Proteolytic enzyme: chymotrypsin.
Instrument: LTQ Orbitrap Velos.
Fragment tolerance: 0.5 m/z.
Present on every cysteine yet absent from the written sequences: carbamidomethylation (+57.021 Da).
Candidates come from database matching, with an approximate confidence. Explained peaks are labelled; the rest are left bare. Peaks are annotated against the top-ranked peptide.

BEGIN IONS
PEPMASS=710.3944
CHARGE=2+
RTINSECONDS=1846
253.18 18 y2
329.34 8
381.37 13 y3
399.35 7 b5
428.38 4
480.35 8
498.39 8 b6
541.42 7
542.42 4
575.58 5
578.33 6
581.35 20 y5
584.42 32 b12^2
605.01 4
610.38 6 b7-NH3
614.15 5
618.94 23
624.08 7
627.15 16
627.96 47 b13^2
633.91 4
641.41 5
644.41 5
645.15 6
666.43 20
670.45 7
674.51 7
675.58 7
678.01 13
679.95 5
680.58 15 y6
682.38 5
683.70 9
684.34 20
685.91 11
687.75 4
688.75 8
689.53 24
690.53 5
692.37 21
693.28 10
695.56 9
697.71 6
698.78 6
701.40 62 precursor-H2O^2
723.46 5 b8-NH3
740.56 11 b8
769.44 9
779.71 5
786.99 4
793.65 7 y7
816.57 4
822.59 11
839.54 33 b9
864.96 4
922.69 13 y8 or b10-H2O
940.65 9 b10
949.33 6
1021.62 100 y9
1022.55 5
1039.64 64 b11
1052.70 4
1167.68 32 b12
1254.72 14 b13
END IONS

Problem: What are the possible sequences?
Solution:
1. GGNAVVELVTVKSF | 99%

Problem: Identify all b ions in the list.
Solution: b5, b6, b8, b9, b10, b11, b12 and b13.